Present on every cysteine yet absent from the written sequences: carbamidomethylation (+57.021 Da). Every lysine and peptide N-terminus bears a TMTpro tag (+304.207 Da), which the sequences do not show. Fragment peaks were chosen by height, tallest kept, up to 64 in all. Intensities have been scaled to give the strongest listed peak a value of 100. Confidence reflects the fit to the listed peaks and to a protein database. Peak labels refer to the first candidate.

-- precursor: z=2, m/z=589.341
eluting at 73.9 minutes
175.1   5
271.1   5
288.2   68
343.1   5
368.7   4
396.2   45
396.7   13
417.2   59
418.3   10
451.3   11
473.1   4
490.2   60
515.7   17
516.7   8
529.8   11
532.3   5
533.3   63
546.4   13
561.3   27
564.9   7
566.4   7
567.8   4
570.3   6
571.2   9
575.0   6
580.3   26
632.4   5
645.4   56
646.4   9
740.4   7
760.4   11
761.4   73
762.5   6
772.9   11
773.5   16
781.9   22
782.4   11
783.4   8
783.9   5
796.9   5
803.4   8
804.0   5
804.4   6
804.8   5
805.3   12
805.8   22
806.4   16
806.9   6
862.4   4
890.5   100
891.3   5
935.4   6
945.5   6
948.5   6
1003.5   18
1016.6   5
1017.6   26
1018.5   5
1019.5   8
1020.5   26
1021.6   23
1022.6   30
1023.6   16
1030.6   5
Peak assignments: 175.1 (y1); 288.2 (y2); 417.2 (y3); 532.3 (y4); 645.4 (y5); 760.4 (y6); 418.3 (b1); 533.3 (b2); 761.4 (b4); 890.5 (b5); 1003.5 (b6); 271.1 (y2-NH3); 862.4 (a5); 580.3 (parent-H2O^2); 762.5 (b4 isotope); 891.3 (b5 isotope)
Peptide matches:
- LDLDELR [0.99]
Formula: C45[13C]7H89N11[15N]2O17; Calculated monoisotopic mass: 1176.6675 Da; Share of listed intensity explained: 46%; Bond coverage: 6 of 6; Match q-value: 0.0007; Precursor neutral mass: 1176.667 Da

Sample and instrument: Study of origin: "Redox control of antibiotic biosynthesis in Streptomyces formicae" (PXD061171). Sample species: Streptomyces formicae. The sample: material: whole-cell biomass; medium: SFM agar; time: 5 days growth. Digestion enzyme: trypsin. Acquisition details: instrument Orbitrap Eclipse, fragmentation CID. Expect fragment mass errors of up to 0.5 m/z.